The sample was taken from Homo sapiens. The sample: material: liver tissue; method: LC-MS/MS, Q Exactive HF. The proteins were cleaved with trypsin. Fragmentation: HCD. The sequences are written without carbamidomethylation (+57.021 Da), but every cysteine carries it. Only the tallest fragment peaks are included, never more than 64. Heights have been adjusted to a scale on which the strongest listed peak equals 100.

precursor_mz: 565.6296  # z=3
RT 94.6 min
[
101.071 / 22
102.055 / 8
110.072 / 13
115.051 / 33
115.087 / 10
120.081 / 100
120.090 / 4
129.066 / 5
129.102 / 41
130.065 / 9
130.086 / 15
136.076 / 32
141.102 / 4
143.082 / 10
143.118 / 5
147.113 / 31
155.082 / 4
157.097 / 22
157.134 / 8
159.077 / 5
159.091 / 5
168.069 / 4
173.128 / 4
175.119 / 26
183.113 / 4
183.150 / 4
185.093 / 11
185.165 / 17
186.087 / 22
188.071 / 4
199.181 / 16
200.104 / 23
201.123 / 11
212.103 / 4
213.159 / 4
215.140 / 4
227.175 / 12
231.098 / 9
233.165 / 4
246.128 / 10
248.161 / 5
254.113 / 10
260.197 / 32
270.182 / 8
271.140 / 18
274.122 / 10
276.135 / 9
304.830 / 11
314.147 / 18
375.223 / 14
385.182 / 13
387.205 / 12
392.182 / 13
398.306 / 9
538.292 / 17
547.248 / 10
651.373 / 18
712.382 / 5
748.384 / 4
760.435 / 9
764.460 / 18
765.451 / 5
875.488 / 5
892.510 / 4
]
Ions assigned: y(1) +K (147.113), y(2) +L (260.197), y(3) +D (375.223), y(4) +Y (538.292), y(5) +L (651.373), y(6) +L (764.460), y(7) +Q (892.510), b(1) +[Carbamyl]-A (115.051), b(2) +A (186.087), b(3) +Q (314.147), b(4) +A (385.182), y(1)-H2O (129.102), y(1)-NH3 (130.086), y(7)-NH3 (875.488), int. PS-CO (157.097), int. PS (185.093), int. LL-CO (199.181), int. AQ (200.104), int. LL (227.175), int. AQA (271.140), int. FQ (276.135), int. LYD (392.182), int. PSSFQ (547.248), Imm-Q (101.071), Imm-F (120.081), Imm-Y (136.076)
Interpretation: [Carbamyl]-AAQAPSSFQLLYDLK
Posterior probability: 99%
Mods: carbamylation on the N-terminus; Elemental formula: C77H119N19O24; Mass error: -0.3 ppm; Matched intensity: 66%; Bond coverage: 11 of 14; Protein's organism: Homo sapiens; Precursor neutral mass: 1693.867 Da; Order not shown by the fragments: P5-F8